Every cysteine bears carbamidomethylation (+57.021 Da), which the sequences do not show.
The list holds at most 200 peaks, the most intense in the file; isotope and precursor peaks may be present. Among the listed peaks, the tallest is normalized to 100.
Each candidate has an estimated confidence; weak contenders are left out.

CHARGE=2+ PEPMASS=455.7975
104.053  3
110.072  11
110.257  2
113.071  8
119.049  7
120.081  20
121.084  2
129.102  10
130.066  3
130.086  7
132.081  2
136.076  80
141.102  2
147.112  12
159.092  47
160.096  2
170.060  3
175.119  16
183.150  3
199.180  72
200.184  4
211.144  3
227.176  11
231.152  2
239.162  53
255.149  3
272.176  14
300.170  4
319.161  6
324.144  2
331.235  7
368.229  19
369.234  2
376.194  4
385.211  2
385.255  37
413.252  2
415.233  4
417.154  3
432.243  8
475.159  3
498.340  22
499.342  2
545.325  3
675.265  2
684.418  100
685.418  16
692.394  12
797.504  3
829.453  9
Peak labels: imm(W) at 159.09; imm(W) iso1 at 160.10; y1 at 175.12; int. LP-CO at 183.15; a2 at 199.18; a2 iso1 at 200.18; int. LP at 211.14; b2 at 227.18; int. IW-CO at 272.18; int. IW at 300.17; y3-NH3 at 368.23; y3-NH3 iso1 at 369.23; y3 at 385.26; b3 at 413.25; y4 at 498.34; y4 iso1 at 499.34; y5 at 684.42; y5 iso1 at 685.42; y6 at 797.50
Best match: LIWLPLR [0.99]
Modified residues: none | Mass error: +0.5 ppm | Intensity explained: 56% | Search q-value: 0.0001 | Organism: Homo sapiens | Measured neutral mass: 909.580 Da
Probably co-isolated: YGMWHFLLGDK/3 at m/z 456.23, with y1 at 147.11; y3 at 319.16; y4 at 432.24; y5 at 545.33; y6 at 692.39; y7 at 829.45

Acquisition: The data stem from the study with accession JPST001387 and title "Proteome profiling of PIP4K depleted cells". In terms of species, the sample is from Homo sapiens. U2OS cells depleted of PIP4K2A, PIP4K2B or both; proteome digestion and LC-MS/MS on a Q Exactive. The sample: strain: U2OS; material: cells. Digested with trypsin. Data acquired on Q Exactive.